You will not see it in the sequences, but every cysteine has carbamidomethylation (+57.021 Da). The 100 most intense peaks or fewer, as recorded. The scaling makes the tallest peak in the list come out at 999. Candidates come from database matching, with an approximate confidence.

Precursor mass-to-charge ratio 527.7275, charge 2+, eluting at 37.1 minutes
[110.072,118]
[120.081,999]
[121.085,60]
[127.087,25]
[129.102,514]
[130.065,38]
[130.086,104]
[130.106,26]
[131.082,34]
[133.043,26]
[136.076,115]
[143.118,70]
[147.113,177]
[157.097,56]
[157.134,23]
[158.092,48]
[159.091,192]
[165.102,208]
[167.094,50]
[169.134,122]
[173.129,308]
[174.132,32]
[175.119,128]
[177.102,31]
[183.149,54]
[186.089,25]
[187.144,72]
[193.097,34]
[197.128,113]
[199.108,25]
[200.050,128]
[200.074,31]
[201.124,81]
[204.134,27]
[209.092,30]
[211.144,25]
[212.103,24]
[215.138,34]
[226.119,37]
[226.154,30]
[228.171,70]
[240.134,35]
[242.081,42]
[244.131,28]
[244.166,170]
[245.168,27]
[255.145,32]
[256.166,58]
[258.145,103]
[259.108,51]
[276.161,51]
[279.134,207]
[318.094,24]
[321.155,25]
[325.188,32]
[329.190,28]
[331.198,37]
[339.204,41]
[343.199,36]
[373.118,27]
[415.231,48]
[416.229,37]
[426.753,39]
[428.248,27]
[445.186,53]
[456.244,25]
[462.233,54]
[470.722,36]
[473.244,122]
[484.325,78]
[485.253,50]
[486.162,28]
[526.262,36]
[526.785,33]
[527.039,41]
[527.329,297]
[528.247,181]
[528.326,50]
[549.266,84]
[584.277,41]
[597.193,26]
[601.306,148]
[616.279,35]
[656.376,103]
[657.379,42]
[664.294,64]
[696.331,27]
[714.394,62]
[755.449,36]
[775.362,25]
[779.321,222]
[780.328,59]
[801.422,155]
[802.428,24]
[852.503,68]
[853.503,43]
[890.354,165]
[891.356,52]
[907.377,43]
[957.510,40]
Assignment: FQDDSWEK
Confidence: firm, 99%
Monoisotopic mass: 1053.4403 Da
Precursor error: +0.1 ppm
Observed mass: 1053.440 Da
Order taken from the database: W6-E7
Peaks accounted for: 120.081 = imm(F), 121.085 = imm(F) M+1, 129.102 = y1-18, 130.086 = y1-17, 130.106 = y1-18 M+1, 147.113 = y1, 159.091 = imm(W), 258.145 = y2-18, 259.108 = b2-17, 318.094 = internal DDS, 445.186 = y7-18^2, 462.233 = y3, 549.266 = y4, 664.294 = y5, 779.321 = y6, 780.328 = y6 M+1, 890.354 = y7-17, 891.356 = y7-17 M+1, 907.377 = y7

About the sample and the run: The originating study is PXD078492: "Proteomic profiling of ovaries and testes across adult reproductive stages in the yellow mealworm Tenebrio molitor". Sample origin: Tenebrio molitor. Experimental condition: material: ovary; time: 1 days post-eclosion. Digestion protease: trypsin. Instrument and fragmentation method: Q Exactive HF, HCD.